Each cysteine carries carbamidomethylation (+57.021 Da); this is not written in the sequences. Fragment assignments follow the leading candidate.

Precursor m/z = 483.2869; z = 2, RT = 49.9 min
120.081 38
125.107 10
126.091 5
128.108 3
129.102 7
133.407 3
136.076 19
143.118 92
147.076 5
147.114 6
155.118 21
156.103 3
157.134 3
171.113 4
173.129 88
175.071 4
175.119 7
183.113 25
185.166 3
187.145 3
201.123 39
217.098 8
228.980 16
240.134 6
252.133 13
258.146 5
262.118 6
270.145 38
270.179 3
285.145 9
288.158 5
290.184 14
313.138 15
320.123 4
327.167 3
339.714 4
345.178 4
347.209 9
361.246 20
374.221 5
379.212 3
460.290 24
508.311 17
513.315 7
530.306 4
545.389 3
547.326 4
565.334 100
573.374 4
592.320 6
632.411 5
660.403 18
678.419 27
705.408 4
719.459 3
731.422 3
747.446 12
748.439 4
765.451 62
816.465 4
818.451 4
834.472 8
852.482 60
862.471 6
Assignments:
120.08: imm F
143.12: int LG-CO
147.08: int SS-CO
171.11: int LG
173.13: a2
175.07: int SS
183.11: b2-H2O
201.12: b2
240.13: int SLG-H2O
258.15: int SLG
270.15: b3-H2O
288.16: b3
290.18: int FK(+14.02)
339.71: y6(2+)
345.18: int SSLG
347.21: int GFK(+14.02)
361.25: y3
374.22: b7(2+)
460.29: int LGFK(+14.02)
508.31: y4
547.33: y5-H2O
565.33: y5
660.40: y6-H2O
678.42: y6
747.45: b7
765.45: y7
834.47: y8-H2O
852.48: y8
Candidate sequences:
* LSSLGFK(+14.02)LS - high, 85%
Theoretical neutral mass: 964.5593 Da
Explained intensity: 76%
Backbone bonds with an ion: 7 of 8
Measured neutral mass: 964.559 Da
Order taken from the database: L8-S9

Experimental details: Experimental condition: organism: Metallosphaera javensis; material: whole cells; treatment: none (host monoculture). The digesting enzyme was trypsin. The measurements used Orbitrap Exploris 480 as the mass spectrometer and HCD for fragmentation.